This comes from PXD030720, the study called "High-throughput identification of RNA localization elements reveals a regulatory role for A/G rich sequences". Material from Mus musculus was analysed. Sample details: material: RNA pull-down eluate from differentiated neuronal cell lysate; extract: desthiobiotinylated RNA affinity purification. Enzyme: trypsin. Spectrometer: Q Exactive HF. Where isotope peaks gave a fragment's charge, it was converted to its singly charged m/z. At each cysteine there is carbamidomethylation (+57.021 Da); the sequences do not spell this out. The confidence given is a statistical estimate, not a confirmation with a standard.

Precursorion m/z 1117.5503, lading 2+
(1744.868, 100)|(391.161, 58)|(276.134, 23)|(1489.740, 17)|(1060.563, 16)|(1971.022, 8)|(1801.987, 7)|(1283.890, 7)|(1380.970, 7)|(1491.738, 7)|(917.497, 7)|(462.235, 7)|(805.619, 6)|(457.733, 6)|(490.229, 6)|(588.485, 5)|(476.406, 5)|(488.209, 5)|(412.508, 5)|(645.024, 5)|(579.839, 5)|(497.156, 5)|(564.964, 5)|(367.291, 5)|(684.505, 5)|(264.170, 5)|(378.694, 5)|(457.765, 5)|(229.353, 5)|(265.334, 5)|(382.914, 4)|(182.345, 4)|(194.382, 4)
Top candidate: FQDVPSAGGESVAGGGTVATALDK
ID confidence: tentative, 60%
Also possible: another sequence or form (tentative, 40%)
Observed mass: 2233.086 Da
Marked peaks: 276.134: b2, 391.161: b3, 462.235: a4, 490.229: b4, 1060.563: y12, 1489.740: y17, 1744.868: y20